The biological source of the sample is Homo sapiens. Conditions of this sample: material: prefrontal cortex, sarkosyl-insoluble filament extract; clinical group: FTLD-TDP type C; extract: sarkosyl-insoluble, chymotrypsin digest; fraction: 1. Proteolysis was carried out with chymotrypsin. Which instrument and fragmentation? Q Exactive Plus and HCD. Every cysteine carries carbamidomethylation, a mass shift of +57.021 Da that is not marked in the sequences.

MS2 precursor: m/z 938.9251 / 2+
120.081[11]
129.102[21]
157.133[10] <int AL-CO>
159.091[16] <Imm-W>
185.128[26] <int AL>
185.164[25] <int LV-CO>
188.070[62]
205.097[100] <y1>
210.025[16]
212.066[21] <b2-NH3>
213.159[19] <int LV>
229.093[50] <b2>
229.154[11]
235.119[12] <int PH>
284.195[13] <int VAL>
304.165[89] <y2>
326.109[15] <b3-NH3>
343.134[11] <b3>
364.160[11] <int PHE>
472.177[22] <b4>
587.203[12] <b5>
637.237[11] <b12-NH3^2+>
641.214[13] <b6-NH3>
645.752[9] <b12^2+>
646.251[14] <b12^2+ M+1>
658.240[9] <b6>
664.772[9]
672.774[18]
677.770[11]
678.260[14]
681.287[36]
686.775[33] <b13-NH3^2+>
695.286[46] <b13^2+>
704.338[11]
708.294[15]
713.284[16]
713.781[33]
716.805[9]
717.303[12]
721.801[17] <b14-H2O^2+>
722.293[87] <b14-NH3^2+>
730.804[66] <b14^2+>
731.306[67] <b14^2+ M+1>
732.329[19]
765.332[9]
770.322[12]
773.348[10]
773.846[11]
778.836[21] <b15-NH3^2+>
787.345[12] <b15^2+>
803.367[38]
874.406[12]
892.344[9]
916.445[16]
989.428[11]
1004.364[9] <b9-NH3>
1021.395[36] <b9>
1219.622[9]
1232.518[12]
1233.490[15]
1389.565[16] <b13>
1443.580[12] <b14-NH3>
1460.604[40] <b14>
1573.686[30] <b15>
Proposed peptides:
- NNNEDAPHEPDGVALVW	firm, 99%
Theoretical neutral mass: 1875.8388 Da
Explained intensity: 67%
Cleavages seen: 11 of 16
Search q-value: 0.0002
Order not fixed by the main ion series: P7-E9, P10-G12